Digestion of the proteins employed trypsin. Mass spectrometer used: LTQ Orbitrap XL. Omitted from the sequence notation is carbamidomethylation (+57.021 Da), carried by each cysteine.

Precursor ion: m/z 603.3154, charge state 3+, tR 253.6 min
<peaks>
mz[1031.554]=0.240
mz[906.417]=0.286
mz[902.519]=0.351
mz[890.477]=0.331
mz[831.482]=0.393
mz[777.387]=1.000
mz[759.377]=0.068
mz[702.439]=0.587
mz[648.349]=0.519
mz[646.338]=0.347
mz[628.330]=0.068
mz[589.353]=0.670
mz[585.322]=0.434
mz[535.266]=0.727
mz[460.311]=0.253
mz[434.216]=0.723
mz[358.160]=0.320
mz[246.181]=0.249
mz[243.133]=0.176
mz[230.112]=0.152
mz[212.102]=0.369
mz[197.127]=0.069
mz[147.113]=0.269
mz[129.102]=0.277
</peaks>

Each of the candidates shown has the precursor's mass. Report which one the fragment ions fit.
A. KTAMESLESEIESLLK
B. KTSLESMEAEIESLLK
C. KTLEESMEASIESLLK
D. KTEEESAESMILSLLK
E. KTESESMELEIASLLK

Candidate B: KTSLESMEAEIESLLK.

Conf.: very strong, 99%
Marked peaks:
b7	777.39
y5	589.35
y6	702.44
y7	831.48
y8	902.52
b6	646.34
b8	906.42
y1-H2O	129.10
y1	147.11
y4	460.31
y9	1031.55
internal LE	243.13
b6-H2O	628.33
b7-H2O	759.38
Likely also present: ASALASTVTLLELTGMAR, 3+, precursor 602.33. Ions: b3 230.11, y4 434.22, y5 535.27, y6 648.35, y8 890.48